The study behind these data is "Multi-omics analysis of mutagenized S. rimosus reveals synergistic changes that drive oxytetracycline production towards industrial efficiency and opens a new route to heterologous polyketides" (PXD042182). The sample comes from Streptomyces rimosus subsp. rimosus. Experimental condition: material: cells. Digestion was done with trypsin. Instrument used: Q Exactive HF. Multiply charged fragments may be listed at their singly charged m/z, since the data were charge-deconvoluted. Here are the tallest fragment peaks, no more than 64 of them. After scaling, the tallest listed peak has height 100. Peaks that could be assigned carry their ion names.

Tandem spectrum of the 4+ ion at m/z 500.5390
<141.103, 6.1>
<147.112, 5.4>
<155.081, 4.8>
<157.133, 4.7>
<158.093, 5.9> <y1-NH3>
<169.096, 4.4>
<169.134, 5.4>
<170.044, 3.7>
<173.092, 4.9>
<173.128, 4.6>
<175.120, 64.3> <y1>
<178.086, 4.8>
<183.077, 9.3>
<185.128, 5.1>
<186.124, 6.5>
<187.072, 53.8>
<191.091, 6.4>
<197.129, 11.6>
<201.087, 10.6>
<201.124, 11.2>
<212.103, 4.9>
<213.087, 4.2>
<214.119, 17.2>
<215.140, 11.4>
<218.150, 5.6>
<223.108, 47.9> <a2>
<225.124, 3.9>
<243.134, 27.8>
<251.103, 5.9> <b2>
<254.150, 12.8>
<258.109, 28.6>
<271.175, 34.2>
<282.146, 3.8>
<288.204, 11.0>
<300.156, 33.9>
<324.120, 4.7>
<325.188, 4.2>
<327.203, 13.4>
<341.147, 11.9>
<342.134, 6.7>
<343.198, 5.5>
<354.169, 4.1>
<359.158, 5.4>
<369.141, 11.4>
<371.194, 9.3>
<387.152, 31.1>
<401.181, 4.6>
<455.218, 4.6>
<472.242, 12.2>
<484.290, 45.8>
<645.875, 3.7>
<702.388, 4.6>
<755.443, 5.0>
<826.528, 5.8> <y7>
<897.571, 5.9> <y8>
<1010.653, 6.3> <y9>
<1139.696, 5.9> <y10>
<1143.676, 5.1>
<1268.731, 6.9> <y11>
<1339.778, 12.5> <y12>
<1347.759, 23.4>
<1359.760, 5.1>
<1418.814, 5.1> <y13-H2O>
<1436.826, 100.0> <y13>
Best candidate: SYALKPAEELATVVVRPR, probability 99%
Modified residues: none
Elemental formula: C90H151N25O26
Precursor error: +0.3 ppm
Matched intensity: 32%
Bond coverage: 9 of 17
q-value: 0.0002
Protein's organism: Streptomyces rimosus
Precursor neutral mass: 1998.127 Da
Residues the ladder does not order: S1-Y2, A3-K5, T12-P17